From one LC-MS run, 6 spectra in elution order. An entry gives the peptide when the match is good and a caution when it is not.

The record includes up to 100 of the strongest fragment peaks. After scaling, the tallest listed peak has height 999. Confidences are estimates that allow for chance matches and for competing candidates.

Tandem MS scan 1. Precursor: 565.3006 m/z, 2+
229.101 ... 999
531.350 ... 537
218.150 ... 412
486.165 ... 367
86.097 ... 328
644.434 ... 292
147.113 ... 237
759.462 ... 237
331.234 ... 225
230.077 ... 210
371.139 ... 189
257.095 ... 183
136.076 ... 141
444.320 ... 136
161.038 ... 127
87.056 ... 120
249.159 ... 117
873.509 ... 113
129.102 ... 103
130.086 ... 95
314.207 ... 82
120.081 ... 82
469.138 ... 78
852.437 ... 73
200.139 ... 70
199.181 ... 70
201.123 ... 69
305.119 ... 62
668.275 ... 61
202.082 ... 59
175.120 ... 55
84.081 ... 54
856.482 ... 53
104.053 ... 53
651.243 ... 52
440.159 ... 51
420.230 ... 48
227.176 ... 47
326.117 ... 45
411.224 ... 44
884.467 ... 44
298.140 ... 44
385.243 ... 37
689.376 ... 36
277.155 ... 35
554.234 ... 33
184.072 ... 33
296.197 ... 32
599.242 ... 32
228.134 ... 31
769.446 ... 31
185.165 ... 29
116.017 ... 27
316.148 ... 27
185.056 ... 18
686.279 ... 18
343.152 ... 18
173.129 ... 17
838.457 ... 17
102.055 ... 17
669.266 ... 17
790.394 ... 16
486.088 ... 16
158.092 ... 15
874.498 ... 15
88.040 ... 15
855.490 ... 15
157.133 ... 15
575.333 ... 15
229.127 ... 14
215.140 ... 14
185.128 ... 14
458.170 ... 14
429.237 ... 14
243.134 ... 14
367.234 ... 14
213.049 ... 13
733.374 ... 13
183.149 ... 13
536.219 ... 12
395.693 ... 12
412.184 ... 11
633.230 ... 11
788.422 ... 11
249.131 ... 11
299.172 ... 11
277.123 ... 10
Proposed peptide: C(pyrocam)INDLSLLAK (confidence 75%)
Precursor neutral mass: 1128.587 Da
Annotation: Imm-K-NH3 = 84.081, Imm-L/I = 86.097, Imm-N = 87.056, Imm-D = 88.040, a1 = 116.017, y1-H2O = 129.102, y1-NH3 = 130.086, y1 = 147.113, int. LA-CO = 157.133, int. LA = 185.128, int. LL-CO = 199.181, y2-H2O = 200.139, y2-NH3 = 201.123, int. ND-CO = 202.082, y2 = 218.150, int. LL = 227.176, int. IN = 228.134, a2 = 229.101, int. ND = 230.077, b2 = 257.095, int. DLS-H2O = 298.140, y3-NH3 = 314.207, int. DLS = 316.148, y3 = 331.234, b3 = 371.139, int. SLLA = 385.243, int. DLSL = 429.237, y4 = 444.320, a4 = 458.170, b4-NH3 = 469.138, b4 = 486.165, y5 = 531.350, y6 = 644.434, b6-H2O = 668.275, b6 = 686.279, y7 = 759.462, y8-H2O = 855.490, y8-NH3 = 856.482, y8 = 873.509

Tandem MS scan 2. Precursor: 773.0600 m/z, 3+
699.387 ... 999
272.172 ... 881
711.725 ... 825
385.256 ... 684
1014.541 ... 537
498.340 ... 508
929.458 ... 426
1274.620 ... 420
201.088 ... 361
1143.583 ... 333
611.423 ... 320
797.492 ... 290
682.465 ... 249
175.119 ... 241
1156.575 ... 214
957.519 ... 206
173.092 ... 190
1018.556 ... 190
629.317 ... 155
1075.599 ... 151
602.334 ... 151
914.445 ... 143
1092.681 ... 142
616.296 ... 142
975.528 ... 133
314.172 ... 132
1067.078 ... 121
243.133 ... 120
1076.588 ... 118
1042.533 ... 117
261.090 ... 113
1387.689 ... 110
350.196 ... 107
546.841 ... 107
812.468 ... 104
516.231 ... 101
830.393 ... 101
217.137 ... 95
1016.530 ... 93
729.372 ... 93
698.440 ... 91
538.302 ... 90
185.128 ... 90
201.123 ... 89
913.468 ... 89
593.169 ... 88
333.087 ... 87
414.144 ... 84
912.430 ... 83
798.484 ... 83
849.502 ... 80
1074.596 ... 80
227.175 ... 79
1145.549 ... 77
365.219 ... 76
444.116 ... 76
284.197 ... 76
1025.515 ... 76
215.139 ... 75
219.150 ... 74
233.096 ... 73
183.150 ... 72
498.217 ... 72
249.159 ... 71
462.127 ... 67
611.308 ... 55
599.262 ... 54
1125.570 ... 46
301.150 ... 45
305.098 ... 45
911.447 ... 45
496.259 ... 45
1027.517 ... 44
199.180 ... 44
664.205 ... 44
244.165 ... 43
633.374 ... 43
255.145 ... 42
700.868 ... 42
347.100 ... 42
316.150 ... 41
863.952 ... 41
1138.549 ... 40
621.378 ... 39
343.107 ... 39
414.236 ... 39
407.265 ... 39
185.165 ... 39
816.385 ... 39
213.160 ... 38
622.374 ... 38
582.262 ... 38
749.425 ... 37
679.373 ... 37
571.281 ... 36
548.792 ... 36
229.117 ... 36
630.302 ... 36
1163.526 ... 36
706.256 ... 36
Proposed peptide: AEISDLSNVIMEGC(cam)DALLLPR picked at isotope +1 (confidence 99%)
Chemical formula: C98H166N26O34S2; Theoretical neutral mass: 2315.1501 Da; Precursor neutral mass: 2316.158 Da (M+1 peak)
Annotation: a2 = 173.092, y1 = 175.119, int. AL = 185.128, int. VI-CO = 185.165, int. LL-CO = 199.180, b2 = 201.088, int. IS = 201.123, int. VI = 213.160, int. EI-CO = 215.139, int. LL = 227.175, int. DL = 229.117, int. ME-CO = 233.096, int. EI = 243.133, y2-NH3 = 255.145, int. ME = 261.090, y2 = 272.172, int. SNV = 301.150, b3 = 314.172, int. ISD = 316.150, int. GC(cam)D = 333.087, int. EGC(cam) = 347.100, y3 = 385.256, int. LSNV = 414.236, int. EGC(cam)D = 462.127, b5-H2O = 498.217, y4 = 498.340, b5 = 516.231, b6-H2O = 611.308, y5 = 611.423, b6 = 629.317, y6 = 682.465, y7 = 797.492, b8 = 830.393, b9-H2O = 911.447, b9-NH3 = 912.430, b9 = 929.458, y8 = 957.519, y9 = 1014.541, b10-NH3 = 1025.515, b10 = 1042.533, y10-H2O = 1125.570, y10 = 1143.583, y11 = 1274.620

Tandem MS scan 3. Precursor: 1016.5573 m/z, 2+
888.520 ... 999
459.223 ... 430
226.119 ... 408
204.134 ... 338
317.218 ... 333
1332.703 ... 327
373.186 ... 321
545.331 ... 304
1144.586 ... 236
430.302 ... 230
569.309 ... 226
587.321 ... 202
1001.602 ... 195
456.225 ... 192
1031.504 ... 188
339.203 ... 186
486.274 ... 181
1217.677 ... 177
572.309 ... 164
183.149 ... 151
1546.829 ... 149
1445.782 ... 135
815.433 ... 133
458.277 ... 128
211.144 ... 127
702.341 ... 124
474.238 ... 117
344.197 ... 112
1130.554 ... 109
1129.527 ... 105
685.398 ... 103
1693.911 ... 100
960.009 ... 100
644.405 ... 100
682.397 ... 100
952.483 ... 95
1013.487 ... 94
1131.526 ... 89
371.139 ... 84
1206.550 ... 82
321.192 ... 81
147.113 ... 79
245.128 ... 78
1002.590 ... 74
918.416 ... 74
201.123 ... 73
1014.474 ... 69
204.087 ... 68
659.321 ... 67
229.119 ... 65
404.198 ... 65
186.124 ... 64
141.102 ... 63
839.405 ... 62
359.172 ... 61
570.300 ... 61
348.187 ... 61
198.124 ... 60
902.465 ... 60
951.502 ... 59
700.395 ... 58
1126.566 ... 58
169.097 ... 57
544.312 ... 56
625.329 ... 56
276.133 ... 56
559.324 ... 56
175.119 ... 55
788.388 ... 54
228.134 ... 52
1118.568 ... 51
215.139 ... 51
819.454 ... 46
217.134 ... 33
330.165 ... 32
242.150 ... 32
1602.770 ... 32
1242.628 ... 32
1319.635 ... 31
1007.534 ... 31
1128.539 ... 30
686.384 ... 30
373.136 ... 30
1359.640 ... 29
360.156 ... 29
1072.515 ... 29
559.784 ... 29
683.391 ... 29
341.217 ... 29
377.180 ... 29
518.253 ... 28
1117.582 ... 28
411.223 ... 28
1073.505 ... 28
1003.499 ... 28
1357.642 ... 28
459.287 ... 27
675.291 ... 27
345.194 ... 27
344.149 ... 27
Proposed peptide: not identified
Precursor neutral mass: 2031.100 Da

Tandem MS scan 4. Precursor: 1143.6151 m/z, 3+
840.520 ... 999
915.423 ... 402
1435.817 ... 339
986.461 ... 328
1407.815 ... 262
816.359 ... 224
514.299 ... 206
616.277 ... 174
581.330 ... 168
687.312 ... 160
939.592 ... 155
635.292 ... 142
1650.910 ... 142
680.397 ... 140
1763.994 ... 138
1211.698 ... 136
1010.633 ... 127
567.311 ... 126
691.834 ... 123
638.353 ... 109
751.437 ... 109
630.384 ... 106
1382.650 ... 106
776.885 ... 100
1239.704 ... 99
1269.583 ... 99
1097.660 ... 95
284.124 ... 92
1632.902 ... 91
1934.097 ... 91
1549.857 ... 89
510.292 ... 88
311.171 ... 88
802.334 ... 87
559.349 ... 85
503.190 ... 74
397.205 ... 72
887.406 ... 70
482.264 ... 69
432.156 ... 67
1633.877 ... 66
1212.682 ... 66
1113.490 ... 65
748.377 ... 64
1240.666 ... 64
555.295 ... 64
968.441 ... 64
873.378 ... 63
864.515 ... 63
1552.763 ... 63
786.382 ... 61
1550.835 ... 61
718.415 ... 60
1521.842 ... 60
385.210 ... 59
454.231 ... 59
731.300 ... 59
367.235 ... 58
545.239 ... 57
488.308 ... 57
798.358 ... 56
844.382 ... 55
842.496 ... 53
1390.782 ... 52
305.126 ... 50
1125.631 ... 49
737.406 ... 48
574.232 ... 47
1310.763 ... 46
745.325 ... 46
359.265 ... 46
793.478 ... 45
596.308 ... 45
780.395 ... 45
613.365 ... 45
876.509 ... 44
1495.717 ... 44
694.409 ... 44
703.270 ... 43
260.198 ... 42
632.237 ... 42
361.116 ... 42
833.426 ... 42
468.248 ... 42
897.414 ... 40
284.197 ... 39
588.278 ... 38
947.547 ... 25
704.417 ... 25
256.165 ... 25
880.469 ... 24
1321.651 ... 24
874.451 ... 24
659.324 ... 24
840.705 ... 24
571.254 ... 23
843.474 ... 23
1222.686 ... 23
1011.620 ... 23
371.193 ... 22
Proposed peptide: no confident match
Precursor neutral mass: 3427.823 Da

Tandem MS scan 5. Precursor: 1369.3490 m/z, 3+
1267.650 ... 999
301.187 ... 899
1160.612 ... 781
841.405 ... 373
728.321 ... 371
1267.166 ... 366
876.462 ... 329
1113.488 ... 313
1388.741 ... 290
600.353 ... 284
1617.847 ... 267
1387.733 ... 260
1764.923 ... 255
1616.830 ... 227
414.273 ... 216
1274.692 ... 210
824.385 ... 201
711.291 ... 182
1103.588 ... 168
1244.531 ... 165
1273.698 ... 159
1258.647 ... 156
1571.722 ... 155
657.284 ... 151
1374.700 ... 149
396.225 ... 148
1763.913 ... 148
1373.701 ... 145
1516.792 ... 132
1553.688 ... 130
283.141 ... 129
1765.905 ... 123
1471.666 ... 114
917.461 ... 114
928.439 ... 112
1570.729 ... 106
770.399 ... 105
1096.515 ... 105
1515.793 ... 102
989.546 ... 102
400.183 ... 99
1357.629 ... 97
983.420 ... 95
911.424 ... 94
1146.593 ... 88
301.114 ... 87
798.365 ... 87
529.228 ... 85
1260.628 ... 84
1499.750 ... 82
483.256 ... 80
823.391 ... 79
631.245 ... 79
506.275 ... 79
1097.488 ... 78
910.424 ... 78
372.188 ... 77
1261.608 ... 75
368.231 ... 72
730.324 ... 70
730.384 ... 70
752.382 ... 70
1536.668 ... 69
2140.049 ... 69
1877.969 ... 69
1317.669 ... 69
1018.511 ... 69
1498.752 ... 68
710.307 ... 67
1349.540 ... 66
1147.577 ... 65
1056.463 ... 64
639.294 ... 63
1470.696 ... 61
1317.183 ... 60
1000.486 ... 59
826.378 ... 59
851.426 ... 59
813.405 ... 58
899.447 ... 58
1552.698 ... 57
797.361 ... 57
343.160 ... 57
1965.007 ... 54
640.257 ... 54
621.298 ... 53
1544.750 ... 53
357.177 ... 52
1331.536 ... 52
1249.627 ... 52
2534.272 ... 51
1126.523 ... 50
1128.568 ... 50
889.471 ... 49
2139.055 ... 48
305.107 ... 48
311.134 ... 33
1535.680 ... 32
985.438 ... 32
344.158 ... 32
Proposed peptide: ADNVEQAISWNNEVPQGLSSSLFTQN(deam)IGNIFEWIGPK picked at isotope +2 (confidence 50%); or ADNVEQAISWNNEVPQGLSSSLFTQ(deam)NIGNIFEWIGPK picked at isotope +2 (confidence 20%); or ADNVEQAISWNNEVPQGLSSSLFTQNIGNIFEWIGPK picked at isotope +3 (confidence 20%)
Precursor neutral mass: 4105.025 Da (M+2 peak)
Annotation (best match): int. PQG = 283.141, b3 = 301.114, y3 = 301.187, int. NVE = 343.160, int. VEQ = 357.177, a4 = 372.188, int. PQGL = 396.225, b4 = 400.183, y4 = 414.273, int. PQGLS = 483.256, b5 = 529.228, y5 = 600.353, b6-NH3 = 640.257, b6 = 657.284, b7-H2O = 710.307, b7-NH3 = 711.291, b7 = 728.321, b8-H2O = 823.391, b8-NH3 = 824.385, b8 = 841.405, y7 = 876.462, b9-H2O = 910.424, b9-NH3 = 911.424, b9 = 928.439, y8 = 989.546, b10-H2O = 1096.515, b10-NH3 = 1097.488, y9 = 1103.588, y21-NH3²⁺ = 1146.593, y10 = 1160.612, y23-H2O²⁺ = 1258.647, y23²⁺ = 1267.650, y11 = 1273.698, y11 13C = 1274.692, y24²⁺ = 1317.183, y12 = 1388.741, b13 = 1471.666, y13-H2O = 1498.752, y13-NH3 = 1499.750, y13 = 1516.792, b14-H2O = 1552.698, b14-NH3 = 1553.688, b14 = 1570.729, b14 13C = 1571.722, y14 = 1617.847, y15 = 1764.923, y16 = 1877.969, y17 = 1965.007, y19 = 2139.055, y19 13C = 2140.049, y23 = 2534.272

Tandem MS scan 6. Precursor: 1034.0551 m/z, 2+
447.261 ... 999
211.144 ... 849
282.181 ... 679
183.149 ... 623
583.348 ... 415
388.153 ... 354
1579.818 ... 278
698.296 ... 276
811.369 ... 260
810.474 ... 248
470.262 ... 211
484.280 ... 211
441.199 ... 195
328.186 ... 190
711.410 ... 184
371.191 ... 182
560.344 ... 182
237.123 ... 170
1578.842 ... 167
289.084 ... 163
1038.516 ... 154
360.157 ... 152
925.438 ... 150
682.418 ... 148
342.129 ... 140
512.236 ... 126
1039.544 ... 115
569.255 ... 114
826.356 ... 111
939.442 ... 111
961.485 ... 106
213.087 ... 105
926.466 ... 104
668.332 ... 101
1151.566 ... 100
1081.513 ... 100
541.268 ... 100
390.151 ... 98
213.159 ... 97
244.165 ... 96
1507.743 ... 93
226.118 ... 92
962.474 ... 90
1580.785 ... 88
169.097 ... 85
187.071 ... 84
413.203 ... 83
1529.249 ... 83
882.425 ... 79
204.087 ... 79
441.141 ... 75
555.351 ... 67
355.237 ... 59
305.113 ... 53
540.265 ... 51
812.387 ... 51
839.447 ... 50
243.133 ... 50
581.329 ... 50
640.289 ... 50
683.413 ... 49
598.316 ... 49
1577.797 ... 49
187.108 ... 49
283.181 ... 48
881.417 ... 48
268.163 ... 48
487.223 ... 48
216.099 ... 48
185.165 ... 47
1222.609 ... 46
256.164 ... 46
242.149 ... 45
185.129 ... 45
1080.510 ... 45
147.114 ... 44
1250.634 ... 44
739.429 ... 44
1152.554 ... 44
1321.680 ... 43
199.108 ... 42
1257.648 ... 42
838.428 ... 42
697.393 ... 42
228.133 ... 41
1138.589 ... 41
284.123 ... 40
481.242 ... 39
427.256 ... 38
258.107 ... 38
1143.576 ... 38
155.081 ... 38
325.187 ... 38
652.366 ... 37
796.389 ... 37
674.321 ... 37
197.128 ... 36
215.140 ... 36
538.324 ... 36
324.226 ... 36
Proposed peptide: VLDVGVVGAPDEVAGELPLAF (confidence 99%)
Chemical formula: C95H151N21O30; Theoretical neutral mass: 2066.0936 Da; Error: +1.0 ppm; Precursor neutral mass: 2066.096 Da
Annotation: a2 = 185.165, b2 = 213.159, int. GAP = 226.118, int. VGA = 228.133, y2 = 237.123, int. VGV = 256.164, int. AGE = 258.107, int. PLA = 282.181, int. APD = 284.123, int. LPL = 324.226, int. VGAP = 325.187, b3 = 328.186, int. PDE = 342.129, int. DVGV = 371.191, b4 = 427.256, int. PDEV = 441.199, y4 = 447.261, b5 = 484.280, int. PDEVA = 512.236, a6 = 555.351, y5 = 560.344, int. PDEVAG = 569.255, b6 = 583.348, b7 = 682.418, b8 = 739.429, b9 = 810.474, y12 = 1257.648, b14 = 1321.680, b16 = 1507.743

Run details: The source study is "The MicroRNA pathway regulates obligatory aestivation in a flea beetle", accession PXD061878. The sample was sourced from Psylliodes chrysocephalus. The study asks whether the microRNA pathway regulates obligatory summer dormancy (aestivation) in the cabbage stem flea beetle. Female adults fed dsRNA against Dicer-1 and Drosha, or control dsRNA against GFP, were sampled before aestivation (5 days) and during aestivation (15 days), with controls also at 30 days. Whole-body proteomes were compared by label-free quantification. Sample details: material: whole body, adult females (pool of 4). Enzyme used for proteolysis: trypsin. Note that the data were acquired on Q Exactive with HCD fragmentation.